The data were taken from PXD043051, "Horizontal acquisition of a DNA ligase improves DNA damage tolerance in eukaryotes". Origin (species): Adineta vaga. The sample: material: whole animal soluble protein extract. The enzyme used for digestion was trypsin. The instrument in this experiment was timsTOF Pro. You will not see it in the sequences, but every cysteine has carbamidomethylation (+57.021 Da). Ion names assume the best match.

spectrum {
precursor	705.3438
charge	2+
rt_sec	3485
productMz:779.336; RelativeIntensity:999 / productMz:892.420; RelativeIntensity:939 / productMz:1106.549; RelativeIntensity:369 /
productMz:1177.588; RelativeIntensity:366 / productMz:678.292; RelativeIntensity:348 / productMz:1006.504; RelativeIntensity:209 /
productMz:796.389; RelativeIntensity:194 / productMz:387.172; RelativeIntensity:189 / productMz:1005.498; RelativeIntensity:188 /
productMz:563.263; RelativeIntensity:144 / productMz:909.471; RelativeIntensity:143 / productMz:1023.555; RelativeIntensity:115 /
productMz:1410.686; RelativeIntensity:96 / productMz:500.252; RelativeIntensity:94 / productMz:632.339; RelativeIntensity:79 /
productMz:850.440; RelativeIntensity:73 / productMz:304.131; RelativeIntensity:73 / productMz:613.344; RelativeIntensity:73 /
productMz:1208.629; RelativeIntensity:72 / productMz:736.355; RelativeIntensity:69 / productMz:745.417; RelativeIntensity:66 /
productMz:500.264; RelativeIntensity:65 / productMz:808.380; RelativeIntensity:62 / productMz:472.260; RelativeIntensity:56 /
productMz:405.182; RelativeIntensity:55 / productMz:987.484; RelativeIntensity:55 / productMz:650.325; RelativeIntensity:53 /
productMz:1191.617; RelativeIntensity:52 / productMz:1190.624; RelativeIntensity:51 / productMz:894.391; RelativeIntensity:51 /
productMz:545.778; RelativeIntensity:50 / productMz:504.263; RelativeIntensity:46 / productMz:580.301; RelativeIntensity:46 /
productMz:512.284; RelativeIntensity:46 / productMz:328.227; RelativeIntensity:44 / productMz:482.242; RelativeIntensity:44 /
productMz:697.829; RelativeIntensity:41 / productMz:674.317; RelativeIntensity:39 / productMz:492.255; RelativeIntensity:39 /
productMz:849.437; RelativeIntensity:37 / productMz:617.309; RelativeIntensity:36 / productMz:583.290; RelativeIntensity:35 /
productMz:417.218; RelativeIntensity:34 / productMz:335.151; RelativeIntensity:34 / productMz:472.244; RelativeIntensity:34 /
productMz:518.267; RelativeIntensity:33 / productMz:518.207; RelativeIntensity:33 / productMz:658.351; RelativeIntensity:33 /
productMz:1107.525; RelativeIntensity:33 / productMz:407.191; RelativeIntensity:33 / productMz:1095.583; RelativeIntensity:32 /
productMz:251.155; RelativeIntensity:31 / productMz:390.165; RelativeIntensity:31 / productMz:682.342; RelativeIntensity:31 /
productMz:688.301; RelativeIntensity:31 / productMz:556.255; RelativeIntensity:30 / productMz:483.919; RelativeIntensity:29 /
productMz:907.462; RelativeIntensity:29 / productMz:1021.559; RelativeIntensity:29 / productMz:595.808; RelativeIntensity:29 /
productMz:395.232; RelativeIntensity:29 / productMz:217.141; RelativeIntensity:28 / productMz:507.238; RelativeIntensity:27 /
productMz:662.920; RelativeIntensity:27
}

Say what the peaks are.
y2 (335.151) | y4 (563.263) | y5 (678.292) | y6 (779.336) | y6++ (390.165) | y7 (892.420) | y8 (1005.498) | y9 (1106.549) | y10 (1177.588) | b3 (304.131) | b4 (405.182) | b5 (518.267) | y8-H2O (987.484) | y10-H2O++ (580.301) | b4-H2O (387.172) | b5-H2O (500.252) | b6-H2O (613.344) | MATI internal (417.218) | y8 M+1 (1006.504)

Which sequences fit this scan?
TMATILTDDICR
How sure: very strong
Probably mixed in: SLGQIINETGFTK/2 at m/z 704.38, with y3 (395.232) | y6 (682.342) | y7 (796.389) | y8 (909.471)